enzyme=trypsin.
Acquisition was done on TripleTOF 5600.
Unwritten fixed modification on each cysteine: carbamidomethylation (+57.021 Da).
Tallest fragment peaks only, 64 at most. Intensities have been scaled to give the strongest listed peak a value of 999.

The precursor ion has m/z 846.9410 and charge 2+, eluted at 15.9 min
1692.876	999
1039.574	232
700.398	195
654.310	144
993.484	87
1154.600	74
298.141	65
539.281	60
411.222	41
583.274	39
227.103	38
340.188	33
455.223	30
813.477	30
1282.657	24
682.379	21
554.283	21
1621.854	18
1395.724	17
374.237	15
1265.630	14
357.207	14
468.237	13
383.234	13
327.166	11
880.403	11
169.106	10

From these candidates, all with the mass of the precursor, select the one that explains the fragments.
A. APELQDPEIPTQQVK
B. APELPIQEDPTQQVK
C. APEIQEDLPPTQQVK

Answer: A, APELQDPEIPTQQVK. For the b and y ions, the match counts are 14 for A, 8 for B and 10 for C.

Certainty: 0.99
Fragment matches: 1692.876 -> precursor; 1039.574 -> y(9); 700.398 -> y(6); 654.310 -> b(6); 993.484 -> b(9); 1154.600 -> y(10); 298.141 -> b(3); 539.281 -> b(5); 411.222 -> b(4); 583.274 -> internal PELQD; 227.103 -> internal PE; 340.188 -> internal PEL; 455.223 -> internal PTQQ; 813.477 -> y(7); 1282.657 -> y(11); 682.379 -> y(6)-H2O; 1621.854 -> y(14); 1395.724 -> y(12); 374.237 -> y(3); 1265.630 -> y(11)-NH3; 357.207 -> y(3)-NH3; 327.166 -> internal PTQ; 880.403 -> b(8)